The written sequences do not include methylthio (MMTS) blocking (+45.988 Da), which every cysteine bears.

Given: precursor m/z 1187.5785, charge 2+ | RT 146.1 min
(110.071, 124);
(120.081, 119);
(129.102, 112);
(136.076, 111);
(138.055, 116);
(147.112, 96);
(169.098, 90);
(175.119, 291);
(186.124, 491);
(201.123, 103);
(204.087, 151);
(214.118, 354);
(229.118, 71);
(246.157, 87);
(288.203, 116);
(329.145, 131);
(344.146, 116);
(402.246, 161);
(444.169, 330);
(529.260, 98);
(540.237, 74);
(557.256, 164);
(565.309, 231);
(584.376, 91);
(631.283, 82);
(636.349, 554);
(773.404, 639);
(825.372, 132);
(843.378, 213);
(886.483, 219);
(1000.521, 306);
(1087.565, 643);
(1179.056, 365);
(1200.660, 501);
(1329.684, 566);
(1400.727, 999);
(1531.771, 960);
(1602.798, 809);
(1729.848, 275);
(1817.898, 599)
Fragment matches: 1400.727 = y12, 1531.771 = y13, 1602.798 = y14, 1087.565 = y9, 773.404 = y6, 1817.898 = y16, 1329.684 = y11, 636.349 = y5, 1200.660 = y10, 186.124 = a2, 1179.056 = prec-NH3 2+, 214.118 = b2, 444.169 = b4, 1000.521 = y8, 175.119 = y1, 565.309 = y4, 886.483 = y7, 843.378 = b8, 557.256 = b5, 402.246 = y3, 825.372 = b8-H2O, 329.145 = b3, 110.071 = H immonium, 288.203 = y2, 344.146 = internal-DN[+0.9840]L, 136.076 = Y immonium, 201.123 = internal-LS, 529.260 = a5, 540.237 = b5-NH3, 229.118 = internal-N[+0.9840]L
Top candidate: NVDN[+0.9840]LSQAMAELSNLHAYNLR - 98%
Chemical formula: C100H160N30O35S
Share of listed intensity explained: 90%
Bonds covered: 18 of 20
Measured neutral mass: 2373.142 Da
Order not shown by the fragments: N1-V2, S6-Q7

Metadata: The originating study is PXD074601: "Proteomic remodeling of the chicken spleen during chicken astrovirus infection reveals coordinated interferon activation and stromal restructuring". Source organism: Gallus gallus. The sample: strain: specific-pathogen-free White Leghorn; material: spleen; time: 4 days post-infection. enzyme=trypsin. The mass spectrometer was Q Exactive.